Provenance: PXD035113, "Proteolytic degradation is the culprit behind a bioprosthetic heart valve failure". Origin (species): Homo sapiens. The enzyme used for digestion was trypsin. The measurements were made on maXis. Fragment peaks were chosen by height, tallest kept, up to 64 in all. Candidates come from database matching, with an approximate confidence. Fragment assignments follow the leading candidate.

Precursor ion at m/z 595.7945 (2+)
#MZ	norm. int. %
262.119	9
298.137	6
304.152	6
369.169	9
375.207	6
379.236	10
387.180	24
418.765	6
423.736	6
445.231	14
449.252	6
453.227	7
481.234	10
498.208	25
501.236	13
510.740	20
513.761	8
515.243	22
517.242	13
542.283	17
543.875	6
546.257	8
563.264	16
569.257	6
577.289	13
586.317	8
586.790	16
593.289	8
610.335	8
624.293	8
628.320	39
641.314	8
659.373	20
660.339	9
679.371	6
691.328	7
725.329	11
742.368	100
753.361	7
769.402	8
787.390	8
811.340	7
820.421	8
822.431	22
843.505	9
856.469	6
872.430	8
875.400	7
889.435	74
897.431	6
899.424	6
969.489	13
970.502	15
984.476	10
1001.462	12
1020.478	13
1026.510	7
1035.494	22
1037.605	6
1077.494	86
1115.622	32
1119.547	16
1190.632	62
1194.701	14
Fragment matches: 387.180 [y3 +HCK] | 515.243 [y4 +Q] | 628.320 [y5 +I] | 742.368 [y6 +N] | 889.435 [y7 +F] | 1020.478 [y8 +M] | 510.740 [y8^2+] | 1077.494 [y9 +G] | 563.264 [b5] | 369.169 [y3-H2O] | 498.208 [y4-NH3] | 586.790 [precursor-H2O^2+] | 262.119 [int. FN]
Interpretation: LGMFNIQHCK, 99%
Chemical formula: C52H83N15O13S2
Theoretical neutral mass: 1189.5736 Da
Precursor error: +0.7 ppm
Matched intensity: 45%
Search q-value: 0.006
Measured neutral mass: 1189.574 Da
Residues the ladder does not order: H8-K10